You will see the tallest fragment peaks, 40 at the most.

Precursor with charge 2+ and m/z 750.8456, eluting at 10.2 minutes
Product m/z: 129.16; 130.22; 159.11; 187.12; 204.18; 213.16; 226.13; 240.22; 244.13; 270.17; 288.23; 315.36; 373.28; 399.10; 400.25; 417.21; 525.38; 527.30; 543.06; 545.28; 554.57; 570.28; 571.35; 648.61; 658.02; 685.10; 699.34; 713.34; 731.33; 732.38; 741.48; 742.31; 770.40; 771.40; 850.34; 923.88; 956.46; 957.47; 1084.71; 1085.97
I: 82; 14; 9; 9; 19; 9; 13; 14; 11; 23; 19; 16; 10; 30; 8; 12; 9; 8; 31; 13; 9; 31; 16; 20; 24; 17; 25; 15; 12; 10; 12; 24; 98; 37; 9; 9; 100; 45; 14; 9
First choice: ADTEKWAEGGGHSR, probability 99%
Molecular formula: C62H93N21O23; Precursor mass error: +0.9 ppm; Explained intensity: 63%; Cleavages seen: 7 of 13; Protein: Secretogranin-1 (CHGB, P05060); Residues: 118-131
Assigned peaks:
| m/z | ion |
|---|---|
| 187.12 | b2 |
| 244.13 | y2-H2O |
| 270.17 | b3-H2O |
| 288.23 | b3 |
| 399.10 | b4-H2O or y3 |
| 417.21 | b4 |
| 527.30 | b5-H2O |
| 543.06 | y10^2 |
| 545.28 | b5 |
| 570.28 | y6 |
| 571.35 | y6+i |
| 658.02 | y12^2 |
| 699.34 | y7 |
| 713.34 | b6-H2O |
| 731.33 | b6 |
| 770.40 | y8 |
| 771.40 | y8+i |
| 956.46 | y9 |
| 957.47 | y9+i |

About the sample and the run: The sample is from Homo sapiens. Recorded for this sample: material: cerebrospinal fluid; time: first demyelinating attack. Enzymatic digestion was performed using trypsin. The mass spectrometer was Orbitrap Fusion. MS2 resolution: low (0.5 m/z tolerance).